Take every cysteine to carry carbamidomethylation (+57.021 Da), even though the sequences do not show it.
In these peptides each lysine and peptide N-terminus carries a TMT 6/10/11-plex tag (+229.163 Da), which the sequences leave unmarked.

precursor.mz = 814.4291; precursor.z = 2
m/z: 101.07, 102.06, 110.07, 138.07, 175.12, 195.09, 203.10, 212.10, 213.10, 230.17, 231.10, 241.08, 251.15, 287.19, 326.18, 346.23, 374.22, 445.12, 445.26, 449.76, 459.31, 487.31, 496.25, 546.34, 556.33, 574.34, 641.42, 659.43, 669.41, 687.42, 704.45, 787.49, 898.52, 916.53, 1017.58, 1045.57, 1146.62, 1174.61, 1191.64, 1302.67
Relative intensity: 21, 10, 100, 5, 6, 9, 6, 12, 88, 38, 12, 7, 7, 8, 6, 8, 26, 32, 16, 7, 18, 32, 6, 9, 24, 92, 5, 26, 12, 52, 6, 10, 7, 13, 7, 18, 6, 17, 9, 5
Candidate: GSISIQTEEQIHG (almost certain, 99%)
Modifications: only the fixed ones; Monoisotopic mass: 1626.8416 Da; Share of listed intensity explained: 85%; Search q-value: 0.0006; Protein: Semenogelin-2 (SEMG2, Q02383); Residues: 372-384; Residues whose order the peaks leave open: Q6-T7, H12-G13
Matched peaks:
101.07	immonium Q
102.06	immonium E
110.07	immonium H
195.09	y2-H2O
203.10	internal TE-CO
213.10	y2
230.17	whole tag
231.10	internal TE
251.15	internal IH
287.19	b1
326.18	y3
346.23	a2
374.22	b2
459.31	a3
487.31	b3
546.34	a4
556.33	b4-H2O
574.34	b4
659.43	a5
669.41	b5-H2O
687.42	b5
898.52	b7-H2O
916.53	b7
1017.58	a8
1045.57	b8
1146.62	a9
1174.61	b9
1302.67	b10

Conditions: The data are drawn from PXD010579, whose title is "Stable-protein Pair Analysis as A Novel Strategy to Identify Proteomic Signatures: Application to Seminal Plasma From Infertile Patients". The sample under study is from Homo sapiens. Conditions of this sample: material: seminal plasma. Protein digestion was performed with trypsin. Recorded with HCD fragmentation (instrument: LTQ Orbitrap Velos).